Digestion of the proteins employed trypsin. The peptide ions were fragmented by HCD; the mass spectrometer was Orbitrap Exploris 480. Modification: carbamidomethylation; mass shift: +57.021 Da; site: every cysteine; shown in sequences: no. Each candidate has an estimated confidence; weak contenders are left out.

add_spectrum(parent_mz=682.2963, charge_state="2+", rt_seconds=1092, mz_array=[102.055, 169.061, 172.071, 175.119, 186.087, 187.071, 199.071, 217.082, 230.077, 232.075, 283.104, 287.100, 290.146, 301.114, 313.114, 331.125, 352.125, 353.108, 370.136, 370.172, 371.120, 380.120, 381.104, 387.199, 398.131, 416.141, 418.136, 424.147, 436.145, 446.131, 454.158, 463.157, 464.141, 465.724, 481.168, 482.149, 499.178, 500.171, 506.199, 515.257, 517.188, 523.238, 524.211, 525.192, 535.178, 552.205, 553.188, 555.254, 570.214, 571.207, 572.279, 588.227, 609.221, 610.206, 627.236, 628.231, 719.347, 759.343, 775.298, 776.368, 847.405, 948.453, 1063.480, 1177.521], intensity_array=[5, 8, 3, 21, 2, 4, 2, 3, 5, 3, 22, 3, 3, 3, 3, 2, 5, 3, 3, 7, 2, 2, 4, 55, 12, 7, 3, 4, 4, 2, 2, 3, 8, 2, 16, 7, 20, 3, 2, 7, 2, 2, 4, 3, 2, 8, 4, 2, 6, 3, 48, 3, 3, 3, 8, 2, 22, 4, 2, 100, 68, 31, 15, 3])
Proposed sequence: EGNDTAGFGQPDR 99%
Modifications: none | Monoisotopic mass: 1362.5800 Da | Mass error: -1.4 ppm | Explained intensity: 82% | Bonds covered: 11 of 12 | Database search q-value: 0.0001 | Measured neutral mass: 1362.578 Da
Peak assignments: y7 (776.368), y8 (847.405), y3 (387.199), y5 (572.279), y9 (948.453), y6 (719.347), b3-18 (283.104), y1 (175.119), b5-18 (499.178), y10 (1063.480), b4-18 (398.131), b2-18 (169.061), b7-18 (627.236), y3-17 (370.172), y4 (515.257), b4 (416.141), b6-18 (570.214), int ND (230.077), a1 (102.055), b2 (187.071), y7-17 (759.343), b3 (301.114), int NDT-18 (313.114), b6 (588.227), int GN (172.071), y11 (1177.521), int GND (287.100), int DT (217.082), y2 (290.146), int NDT (331.125), b5 (517.188), int DT-18 (199.071), y9-18(2+) (465.724), y10-18(2+) (523.238), int GQ (186.087), y5-17 (555.254)